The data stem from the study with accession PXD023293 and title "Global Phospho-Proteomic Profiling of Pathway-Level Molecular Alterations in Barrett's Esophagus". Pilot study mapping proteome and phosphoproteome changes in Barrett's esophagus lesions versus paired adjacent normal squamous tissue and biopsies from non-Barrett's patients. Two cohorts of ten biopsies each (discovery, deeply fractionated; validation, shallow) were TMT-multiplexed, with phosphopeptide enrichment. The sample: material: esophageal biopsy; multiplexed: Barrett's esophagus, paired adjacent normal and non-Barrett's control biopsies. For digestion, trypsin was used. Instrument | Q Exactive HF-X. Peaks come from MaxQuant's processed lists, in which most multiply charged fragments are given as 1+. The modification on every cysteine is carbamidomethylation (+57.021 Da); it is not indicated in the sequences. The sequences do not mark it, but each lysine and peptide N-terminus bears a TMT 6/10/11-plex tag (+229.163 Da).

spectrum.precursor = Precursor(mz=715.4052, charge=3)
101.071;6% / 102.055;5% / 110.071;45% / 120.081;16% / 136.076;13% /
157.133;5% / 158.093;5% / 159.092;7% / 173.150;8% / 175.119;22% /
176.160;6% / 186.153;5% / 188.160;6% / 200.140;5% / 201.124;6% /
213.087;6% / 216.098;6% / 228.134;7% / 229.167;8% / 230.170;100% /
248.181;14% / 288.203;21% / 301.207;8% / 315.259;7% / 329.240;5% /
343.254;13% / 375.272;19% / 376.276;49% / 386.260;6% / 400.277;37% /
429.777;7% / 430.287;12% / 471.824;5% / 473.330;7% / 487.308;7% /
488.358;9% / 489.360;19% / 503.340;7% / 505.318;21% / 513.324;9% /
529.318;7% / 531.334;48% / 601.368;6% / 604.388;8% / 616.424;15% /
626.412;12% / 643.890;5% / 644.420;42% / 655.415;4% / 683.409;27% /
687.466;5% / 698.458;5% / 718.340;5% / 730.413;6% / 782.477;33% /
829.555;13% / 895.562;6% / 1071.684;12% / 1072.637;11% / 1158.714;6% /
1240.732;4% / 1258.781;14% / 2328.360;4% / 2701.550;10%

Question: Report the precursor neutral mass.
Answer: A neutral mass of 2143.194 Da follows from (m/z − 1.00728) × 3.

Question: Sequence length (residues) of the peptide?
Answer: Peptide length = 16 residues.

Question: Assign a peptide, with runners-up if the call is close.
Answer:
1) AVPWVILSDGDGTVEK: 0.99

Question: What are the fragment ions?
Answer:
mz,ion
376.276,y(1)+ +K
505.318,y(2)+ +E
604.388,y(3)+ +V
301.207,b(1)+ +A
400.277,b(2)+ +V
683.409,b(4)+ +PW
782.477,b(5)+ +V
895.562,b(6)+ +I
487.308,y(2)-H2O+
655.415,a(4)+
102.055,E immonium
159.092,W immonium
230.170,cleaved tag

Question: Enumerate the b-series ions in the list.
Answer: b1, b2, b4, b5 and b6.

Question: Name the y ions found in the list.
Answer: y1, y2 and y3.